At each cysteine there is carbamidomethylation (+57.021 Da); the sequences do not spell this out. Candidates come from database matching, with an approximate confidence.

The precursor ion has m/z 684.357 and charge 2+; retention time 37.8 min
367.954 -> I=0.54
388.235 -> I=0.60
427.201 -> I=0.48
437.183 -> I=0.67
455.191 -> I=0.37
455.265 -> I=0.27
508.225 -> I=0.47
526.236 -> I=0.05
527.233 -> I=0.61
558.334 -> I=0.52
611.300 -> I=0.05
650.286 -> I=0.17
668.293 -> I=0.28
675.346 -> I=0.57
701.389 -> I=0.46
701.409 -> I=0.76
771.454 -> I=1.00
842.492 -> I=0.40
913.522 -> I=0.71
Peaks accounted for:
388.24 → y(4)
558.33 → y(6) +AV
771.45 → y(9) +AAA
842.49 → y(10) +A
913.52 → y(11) +A
455.19 → b(6)
526.24 → b(7) +A
668.29 → b(9) +AA
437.18 → b(6)-H2O
508.23 → b(7)-H2O
650.29 → b(9)-H2O
675.35 → precursor-H2O^2
Best candidate: [-17.0265]-QGGAGTAAAAAAVAAAR [0.90]
Molecular formula: C56H94N20O20; Explained intensity: 65%; Backbone bonds with an ion: 6 of 16; Protein's organism: Chlamydomonas reinhardtii; Observed mass: 1366.699 Da

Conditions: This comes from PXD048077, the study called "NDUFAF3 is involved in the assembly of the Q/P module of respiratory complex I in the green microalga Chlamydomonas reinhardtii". Sampled organism(s): Chlamydomonas reinhardtii. Recorded for this sample: material: purified mitochondria; extract: immunoprecipitation eluate. Digestion: trypsin. The instrument used was Q Exactive.